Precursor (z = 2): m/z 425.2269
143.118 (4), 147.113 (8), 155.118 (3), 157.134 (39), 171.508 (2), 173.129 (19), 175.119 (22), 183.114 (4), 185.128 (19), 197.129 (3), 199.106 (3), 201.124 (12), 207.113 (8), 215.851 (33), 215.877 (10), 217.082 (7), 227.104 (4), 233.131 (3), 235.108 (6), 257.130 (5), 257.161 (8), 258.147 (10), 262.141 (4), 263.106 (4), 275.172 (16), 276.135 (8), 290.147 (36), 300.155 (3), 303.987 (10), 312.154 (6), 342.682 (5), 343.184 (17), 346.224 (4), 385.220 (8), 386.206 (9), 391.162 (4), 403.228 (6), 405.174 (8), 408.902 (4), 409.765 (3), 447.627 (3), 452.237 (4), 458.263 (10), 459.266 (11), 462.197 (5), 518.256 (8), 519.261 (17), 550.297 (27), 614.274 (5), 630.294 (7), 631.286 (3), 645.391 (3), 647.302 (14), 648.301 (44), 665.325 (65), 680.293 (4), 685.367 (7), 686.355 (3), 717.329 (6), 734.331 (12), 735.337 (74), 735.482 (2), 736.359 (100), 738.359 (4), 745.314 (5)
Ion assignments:
  147.113 y1
  275.172 y2
  403.228 y3
  550.297 y4
  665.325 y5
  736.359 y6
  185.128 b2
  300.155 b3
  257.161 y2-H2O
  258.147 y2-NH3
  385.220 y3-H2O
  386.206 y3-NH3
  648.301 y5-NH3
  157.134 a2
  276.135 int. FQ
  391.162 int. DFQ
  462.197 int. ADFQ
Sequence: IADFQQK (0.99)
Mods: none
Monoisotopic mass: 848.4392 Da
Precursor error: +0.0 ppm
Bonds covered: 6 of 6
Protein: NADH dehydrogenase [ubiquinone] flavoprotein 1, mitochondrial (ndufv1, Q6AZA2)
Organism: Danio rerio
Precursor neutral mass: 848.439 Da
Residues the ladder does not order: none

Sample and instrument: Biological source: Danio rerio. The sample: material: photoreceptor outer segments (retina); genotype: bbs1 knockout; time: adult, 5 months; extract: sucrose gradient enriched outer segments. Protease for the digest: trypsin. Precursors were fragmented using HCD; instrument: Q Exactive HF.